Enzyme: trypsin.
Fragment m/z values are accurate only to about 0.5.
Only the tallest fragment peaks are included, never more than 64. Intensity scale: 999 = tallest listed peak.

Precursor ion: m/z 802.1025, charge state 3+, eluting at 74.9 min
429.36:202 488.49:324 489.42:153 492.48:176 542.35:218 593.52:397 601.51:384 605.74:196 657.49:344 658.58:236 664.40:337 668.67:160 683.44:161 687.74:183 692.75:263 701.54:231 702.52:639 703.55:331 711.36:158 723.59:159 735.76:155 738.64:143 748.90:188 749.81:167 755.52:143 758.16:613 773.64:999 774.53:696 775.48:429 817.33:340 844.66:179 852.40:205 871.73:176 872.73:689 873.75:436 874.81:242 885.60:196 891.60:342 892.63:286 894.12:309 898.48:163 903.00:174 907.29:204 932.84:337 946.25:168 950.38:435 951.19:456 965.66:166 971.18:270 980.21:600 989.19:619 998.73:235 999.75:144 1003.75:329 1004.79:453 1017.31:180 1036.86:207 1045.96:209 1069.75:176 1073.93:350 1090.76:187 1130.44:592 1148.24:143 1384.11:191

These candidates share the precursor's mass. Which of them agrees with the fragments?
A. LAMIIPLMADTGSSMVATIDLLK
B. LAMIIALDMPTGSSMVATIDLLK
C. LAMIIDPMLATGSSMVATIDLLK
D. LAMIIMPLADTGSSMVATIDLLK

Pick C, LAMIIDPMLATGSSMVATIDLLK.

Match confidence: 0.99
Ion assignments:
429.36,b4
488.49,y4
542.35,b5
601.51,y5
657.49,b6
668.67,y13²⁺
701.54,b14²⁺
702.52,y6
703.55,y6 13C
758.16,b15-H2O²⁺
773.64,y7
852.40,b17²⁺
872.73,y8
873.75,y8 13C
885.60,b8
950.38,b19-H2O²⁺
998.73,b9
999.75,b9 13C
1003.75,y9
1069.75,b10
1090.76,y10